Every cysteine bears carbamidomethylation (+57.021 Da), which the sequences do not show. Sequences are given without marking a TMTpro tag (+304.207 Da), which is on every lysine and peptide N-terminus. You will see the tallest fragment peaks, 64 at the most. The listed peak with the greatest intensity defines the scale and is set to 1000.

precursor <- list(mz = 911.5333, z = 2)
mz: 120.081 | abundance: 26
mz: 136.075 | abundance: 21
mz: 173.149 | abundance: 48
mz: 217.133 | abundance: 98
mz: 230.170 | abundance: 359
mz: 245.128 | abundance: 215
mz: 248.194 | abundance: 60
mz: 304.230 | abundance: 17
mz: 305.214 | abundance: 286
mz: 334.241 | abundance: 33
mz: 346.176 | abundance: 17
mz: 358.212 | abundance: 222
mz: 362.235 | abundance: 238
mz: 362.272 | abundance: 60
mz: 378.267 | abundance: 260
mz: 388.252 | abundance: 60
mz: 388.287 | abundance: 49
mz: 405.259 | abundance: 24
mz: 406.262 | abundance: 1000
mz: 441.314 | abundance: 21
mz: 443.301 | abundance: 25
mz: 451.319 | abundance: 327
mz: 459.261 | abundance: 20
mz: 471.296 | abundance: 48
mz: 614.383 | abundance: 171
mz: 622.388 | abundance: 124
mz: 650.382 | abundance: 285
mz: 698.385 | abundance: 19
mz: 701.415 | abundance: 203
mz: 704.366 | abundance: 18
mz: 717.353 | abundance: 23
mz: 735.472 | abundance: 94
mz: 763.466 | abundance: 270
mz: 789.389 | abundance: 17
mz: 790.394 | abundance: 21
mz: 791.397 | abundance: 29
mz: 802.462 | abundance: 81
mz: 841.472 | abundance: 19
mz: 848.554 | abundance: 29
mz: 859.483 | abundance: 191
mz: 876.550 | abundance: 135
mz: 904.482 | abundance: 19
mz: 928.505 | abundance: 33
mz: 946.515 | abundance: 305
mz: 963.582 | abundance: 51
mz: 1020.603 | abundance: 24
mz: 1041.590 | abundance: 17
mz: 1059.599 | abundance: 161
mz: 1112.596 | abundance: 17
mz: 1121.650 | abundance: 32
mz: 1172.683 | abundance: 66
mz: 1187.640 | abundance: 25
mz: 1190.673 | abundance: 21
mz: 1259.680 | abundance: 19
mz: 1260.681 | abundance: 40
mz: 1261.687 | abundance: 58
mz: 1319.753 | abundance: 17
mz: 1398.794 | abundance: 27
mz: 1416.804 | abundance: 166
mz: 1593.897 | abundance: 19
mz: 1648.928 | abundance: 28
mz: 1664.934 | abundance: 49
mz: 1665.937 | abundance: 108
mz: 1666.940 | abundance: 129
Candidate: TPFLLSGTSYK (almost certain)
Formula: C73[13C]14H138N14[15N]4O23
Intensity explained: 75%
Source protein: Trifunctional enzyme subunit beta, mitochondrial (HADHB, P55084)
Location: 62-72
Neutral mass: 1821.052 Da
Order not shown by the fragments: none
Peak identities:
| m/z | ion |
|---|---|
| 451.319 | y1 |
| 614.383 | y2 |
| 701.415 | y3 |
| 802.462 | y4 |
| 859.483 | y5 |
| 946.515 | y6 |
| 1059.599 | y7 |
| 1172.683 | y8 |
| 1319.753 | y9 |
| 1416.804 | y10 |
| 406.262 | b1 |
| 650.382 | b3 |
| 763.466 | b4 |
| 876.550 | b5 |
| 963.582 | b6 |
| 1020.603 | b7 |
| 1121.650 | b8 |
| 841.472 | y5-H2O |
| 928.505 | y6-H2O |
| 1041.590 | y7-H2O |
| 1398.794 | y10-H2O |
| 1190.673 | b9-H2O |
| 378.267 | a1 |
| 622.388 | a3 |
| 735.472 | a4 |
| 848.554 | a5 |
| 217.133 | int. PF-CO |
| 245.128 | int. PF |
| 358.212 | int. PFL |
| 471.296 | int. PFLL |
| 120.081 | F immonium |
| 136.075 | Y immonium |
| 305.214 | whole tag |

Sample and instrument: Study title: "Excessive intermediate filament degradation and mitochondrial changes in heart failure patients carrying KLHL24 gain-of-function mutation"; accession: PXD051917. Organism: Homo sapiens. Digested with trypsin. MS2 spectra: HCD, acquired on Orbitrap Exploris 480.